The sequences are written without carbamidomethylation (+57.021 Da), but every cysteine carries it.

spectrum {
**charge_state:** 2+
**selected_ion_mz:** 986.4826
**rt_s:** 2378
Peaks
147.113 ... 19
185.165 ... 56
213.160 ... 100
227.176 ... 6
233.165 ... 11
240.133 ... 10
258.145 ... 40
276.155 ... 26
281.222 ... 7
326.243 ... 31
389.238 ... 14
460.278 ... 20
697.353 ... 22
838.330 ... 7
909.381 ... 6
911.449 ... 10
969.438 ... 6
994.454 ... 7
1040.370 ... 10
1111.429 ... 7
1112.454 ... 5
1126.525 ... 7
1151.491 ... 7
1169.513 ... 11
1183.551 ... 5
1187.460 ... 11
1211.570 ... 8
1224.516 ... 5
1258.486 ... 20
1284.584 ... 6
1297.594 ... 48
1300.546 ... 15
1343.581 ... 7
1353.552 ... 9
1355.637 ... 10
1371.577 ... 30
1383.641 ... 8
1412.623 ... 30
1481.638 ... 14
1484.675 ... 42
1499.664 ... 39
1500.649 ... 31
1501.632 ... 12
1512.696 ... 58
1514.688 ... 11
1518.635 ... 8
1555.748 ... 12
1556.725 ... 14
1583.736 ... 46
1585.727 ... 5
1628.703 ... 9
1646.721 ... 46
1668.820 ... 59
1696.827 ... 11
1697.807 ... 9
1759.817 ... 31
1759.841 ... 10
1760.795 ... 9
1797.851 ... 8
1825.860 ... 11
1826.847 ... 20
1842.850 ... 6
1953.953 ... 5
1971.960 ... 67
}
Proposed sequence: not identified
Observed mass: 1970.951 Da

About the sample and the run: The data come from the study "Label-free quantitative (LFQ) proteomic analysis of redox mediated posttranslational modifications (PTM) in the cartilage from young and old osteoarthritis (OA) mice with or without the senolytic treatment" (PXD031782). The sample analysed here came from Mus musculus. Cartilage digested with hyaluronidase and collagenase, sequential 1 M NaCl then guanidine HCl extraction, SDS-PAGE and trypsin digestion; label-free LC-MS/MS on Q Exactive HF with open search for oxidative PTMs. Proteins were digested with trypsin. The spectra were recorded on Q Exactive HF.